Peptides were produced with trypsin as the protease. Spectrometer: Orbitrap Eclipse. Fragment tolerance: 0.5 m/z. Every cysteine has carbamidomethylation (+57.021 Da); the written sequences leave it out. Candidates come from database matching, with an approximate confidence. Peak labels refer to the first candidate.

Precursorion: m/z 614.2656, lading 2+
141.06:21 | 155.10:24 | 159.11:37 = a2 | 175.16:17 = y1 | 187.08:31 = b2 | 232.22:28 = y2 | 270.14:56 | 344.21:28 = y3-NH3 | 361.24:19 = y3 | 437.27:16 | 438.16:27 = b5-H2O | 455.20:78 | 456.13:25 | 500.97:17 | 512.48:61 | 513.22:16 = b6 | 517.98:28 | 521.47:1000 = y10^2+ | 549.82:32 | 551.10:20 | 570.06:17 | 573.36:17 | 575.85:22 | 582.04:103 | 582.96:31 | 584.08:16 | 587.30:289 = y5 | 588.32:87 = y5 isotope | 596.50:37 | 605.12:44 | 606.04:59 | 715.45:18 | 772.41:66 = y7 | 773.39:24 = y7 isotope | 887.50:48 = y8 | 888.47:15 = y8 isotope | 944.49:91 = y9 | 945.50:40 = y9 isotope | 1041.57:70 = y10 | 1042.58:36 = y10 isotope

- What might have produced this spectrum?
  GEPGDGQPEEGR
Match confidence: 99%